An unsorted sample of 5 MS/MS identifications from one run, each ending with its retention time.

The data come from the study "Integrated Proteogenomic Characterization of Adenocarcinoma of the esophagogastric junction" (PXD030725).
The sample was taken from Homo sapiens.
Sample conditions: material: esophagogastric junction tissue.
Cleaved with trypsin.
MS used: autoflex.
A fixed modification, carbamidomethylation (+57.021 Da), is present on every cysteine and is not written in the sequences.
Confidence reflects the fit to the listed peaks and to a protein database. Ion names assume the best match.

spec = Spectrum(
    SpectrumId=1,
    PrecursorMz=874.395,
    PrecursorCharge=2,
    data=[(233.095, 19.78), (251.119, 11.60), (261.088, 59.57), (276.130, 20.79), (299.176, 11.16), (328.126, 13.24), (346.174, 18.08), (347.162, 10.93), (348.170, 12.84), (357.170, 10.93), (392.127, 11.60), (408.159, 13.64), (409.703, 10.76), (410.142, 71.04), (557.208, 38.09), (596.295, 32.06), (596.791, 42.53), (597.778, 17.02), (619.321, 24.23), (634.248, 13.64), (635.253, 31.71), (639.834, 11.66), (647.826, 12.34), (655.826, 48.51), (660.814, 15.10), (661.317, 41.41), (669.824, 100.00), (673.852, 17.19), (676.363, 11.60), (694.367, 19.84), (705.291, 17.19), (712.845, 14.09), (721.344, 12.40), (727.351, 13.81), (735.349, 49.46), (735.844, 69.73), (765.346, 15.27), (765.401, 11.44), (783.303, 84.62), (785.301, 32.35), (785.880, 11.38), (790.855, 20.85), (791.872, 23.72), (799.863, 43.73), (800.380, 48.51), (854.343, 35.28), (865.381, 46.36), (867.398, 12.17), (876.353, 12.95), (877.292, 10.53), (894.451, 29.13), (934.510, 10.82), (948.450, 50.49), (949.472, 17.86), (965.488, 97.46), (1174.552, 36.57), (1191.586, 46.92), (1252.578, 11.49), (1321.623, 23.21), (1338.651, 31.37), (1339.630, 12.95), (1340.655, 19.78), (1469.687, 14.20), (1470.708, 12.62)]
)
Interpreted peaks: 410.142 (y3 +MEM), 557.208 (y4 +F), 783.303 (y6 +PE), 854.343 (y7 +A), 276.130 (b2 +QF), 694.367 (b6), 765.401 (b7 +A), 894.451 (b8 +E), 965.488 (b9 +A), 1191.586 (b11 +PE), 596.295 (b11^2), 1338.651 (b12 +F), 669.824 (b12^2), 1469.687 (b13 +M), 735.349 (b13^2), 799.863 (b14^2 +E), 261.088 (y2-H2O), 392.127 (y3-H2O), 676.363 (b6-H2O), 948.450 (b9-NH3), 1174.552 (b11-NH3), 1321.623 (b12-NH3), 660.814 (b12-H2O^2), 661.317 (b12-NH3^2), 790.855 (b14-H2O^2), 865.381 (p-H2O^2), 408.159 (int(EFM)), 619.321 (int(PIHAEA)), 596.791 (b11^2 M+1), 735.844 (b13^2 M+1)
Candidate: QFAPIHAEAPEFMEM [99%]
RT (min): 70.0

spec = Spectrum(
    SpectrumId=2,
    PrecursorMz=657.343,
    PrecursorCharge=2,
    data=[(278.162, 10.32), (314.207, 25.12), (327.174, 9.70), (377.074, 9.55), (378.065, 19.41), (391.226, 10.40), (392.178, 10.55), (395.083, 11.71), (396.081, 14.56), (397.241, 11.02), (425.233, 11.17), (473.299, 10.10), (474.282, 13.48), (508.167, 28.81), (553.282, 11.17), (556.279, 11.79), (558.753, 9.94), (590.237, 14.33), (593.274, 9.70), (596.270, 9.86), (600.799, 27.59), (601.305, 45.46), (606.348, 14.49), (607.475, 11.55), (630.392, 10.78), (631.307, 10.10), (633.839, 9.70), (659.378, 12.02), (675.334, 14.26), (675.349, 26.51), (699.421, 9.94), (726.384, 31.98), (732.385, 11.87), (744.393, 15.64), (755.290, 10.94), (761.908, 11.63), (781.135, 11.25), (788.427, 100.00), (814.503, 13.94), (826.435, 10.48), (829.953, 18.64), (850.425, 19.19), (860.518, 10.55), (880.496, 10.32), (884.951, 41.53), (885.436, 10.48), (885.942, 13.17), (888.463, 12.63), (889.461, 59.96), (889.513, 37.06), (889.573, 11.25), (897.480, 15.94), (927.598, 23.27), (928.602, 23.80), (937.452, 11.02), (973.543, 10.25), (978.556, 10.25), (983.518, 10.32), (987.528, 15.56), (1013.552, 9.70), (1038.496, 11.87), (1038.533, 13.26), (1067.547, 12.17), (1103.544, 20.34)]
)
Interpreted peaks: 726.384 (y6), 889.461 (y7 +Y), 1103.544 (y9 +DV), 600.799 (y10^2 +P), 425.233 (b4), 744.393 (b7 +YGV)
Candidate: LPDVYGVFQ(deam)FK [85%]
RT (min): 75.8

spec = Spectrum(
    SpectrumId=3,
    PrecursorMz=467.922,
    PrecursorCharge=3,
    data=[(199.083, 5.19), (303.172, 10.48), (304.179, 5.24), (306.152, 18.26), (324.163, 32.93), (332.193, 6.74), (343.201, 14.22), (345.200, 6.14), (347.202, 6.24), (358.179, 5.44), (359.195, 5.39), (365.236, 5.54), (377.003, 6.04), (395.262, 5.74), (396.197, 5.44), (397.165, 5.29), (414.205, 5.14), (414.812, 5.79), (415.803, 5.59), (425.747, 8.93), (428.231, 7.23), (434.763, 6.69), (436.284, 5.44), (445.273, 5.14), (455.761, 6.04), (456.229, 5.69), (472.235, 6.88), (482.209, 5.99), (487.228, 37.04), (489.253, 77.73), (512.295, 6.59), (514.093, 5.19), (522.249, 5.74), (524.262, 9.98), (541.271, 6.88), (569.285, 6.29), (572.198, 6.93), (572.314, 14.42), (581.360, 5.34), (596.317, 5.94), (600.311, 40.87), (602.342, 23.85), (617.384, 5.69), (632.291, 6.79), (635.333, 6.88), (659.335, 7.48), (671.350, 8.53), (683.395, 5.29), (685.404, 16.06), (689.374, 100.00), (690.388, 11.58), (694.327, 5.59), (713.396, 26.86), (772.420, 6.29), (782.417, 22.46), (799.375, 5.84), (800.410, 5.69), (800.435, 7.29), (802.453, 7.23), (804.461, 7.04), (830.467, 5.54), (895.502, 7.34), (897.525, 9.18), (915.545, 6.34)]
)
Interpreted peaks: 303.172 (y2 +QR), 489.253 (y3 +W), 602.342 (y4 +L), 689.374 (y5 +S), 802.453 (y6 +L), 915.545 (y7 +L), 324.163 (b3 +SVH), 487.228 (b4 +Y), 600.311 (b5 +L), 713.396 (b6 +L), 800.435 (b7 +S), 472.235 (y3-NH3), 671.350 (y5-H2O), 897.525 (y7-H2O), 306.152 (b3-H2O), 782.417 (b7-H2O), 895.502 (b8-H2O), 572.314 (a5), 685.404 (a6)
Candidate: SVHYLLSLWQR [99%]
RT (min): 61.8

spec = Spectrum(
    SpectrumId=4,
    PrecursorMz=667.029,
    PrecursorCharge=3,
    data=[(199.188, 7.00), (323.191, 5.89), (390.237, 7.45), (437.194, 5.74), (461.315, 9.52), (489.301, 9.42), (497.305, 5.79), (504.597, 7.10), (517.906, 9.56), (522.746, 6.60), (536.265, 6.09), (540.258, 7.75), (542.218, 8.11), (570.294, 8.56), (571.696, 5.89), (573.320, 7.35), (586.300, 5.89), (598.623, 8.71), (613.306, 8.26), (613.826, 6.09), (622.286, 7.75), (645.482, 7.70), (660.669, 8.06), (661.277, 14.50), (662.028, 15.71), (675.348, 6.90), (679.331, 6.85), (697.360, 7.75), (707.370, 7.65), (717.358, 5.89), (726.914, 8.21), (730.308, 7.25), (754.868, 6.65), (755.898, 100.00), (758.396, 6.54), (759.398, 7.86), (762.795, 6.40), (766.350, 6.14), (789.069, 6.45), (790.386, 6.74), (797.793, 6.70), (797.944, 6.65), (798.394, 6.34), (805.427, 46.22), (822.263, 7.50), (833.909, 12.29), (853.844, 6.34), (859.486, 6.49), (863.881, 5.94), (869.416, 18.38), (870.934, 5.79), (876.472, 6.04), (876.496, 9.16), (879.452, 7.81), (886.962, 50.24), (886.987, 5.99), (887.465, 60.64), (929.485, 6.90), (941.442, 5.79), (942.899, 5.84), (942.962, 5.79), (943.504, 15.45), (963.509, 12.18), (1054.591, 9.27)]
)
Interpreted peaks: 876.472 (y7), 963.509 (y8 +S), 586.300 (y10^2 +AH), 707.370 (y12^2 +EL), 755.898 (y13^2 +P), 805.427 (y14^2 +V), 886.962 (y15^2 +Y), 943.504 (y16^2 +L), 390.237 (b3 +LLY), 489.301 (b4 +V), 887.465 (y15^2 M+1)
Candidate: LLYVPELAHSPLYIQDK [99%]
RT (min): 69.1

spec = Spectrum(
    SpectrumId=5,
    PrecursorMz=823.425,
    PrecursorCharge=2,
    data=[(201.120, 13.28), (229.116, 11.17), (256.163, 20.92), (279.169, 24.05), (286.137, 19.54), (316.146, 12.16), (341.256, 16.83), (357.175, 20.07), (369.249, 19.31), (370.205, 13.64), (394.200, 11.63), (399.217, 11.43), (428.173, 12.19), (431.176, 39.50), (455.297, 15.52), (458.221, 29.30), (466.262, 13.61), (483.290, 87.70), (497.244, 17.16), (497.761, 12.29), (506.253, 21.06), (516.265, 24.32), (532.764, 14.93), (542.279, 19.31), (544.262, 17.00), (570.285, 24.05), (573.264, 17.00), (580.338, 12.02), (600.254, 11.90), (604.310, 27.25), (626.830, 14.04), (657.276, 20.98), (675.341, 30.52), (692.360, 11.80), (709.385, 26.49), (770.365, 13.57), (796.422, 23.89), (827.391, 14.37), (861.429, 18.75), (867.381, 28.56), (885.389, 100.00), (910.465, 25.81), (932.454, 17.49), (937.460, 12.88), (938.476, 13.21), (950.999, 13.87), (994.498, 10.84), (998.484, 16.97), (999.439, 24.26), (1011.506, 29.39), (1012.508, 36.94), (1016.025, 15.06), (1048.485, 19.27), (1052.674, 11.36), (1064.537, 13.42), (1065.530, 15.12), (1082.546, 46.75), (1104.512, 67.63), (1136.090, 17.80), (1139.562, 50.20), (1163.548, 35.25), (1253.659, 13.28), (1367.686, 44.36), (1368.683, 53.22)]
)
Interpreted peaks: 279.169 (y2 +IF), 394.200 (y3 +D), 937.460 (y9), 1163.548 (y11 +PE), 256.163 (b3 +LAA), 369.249 (b4 +L), 483.290 (b5 +N), 580.338 (b6 +P), 709.385 (b7 +E), 796.422 (b8 +S), 910.465 (b9 +N), 1011.506 (b10 +T), 1082.546 (b11 +A), 1139.562 (b12 +G), 1367.686 (b14 +LD), 1048.485 (y10-H2O), 466.262 (b5-NH3), 692.360 (b7-NH3), 994.498 (b10-NH3), 1064.537 (b11-H2O), 1065.530 (b11-NH3), 341.256 (a4), 455.297 (a5), 286.137 (int(GLD)), 357.175 (int(AGLD)), 370.205 (int(AALN)), 1012.508 (b10 M+1), 1368.683 (b14 M+1)
Candidate: LAALNPESNTAGLDIF [99%]
RT (min): 81.5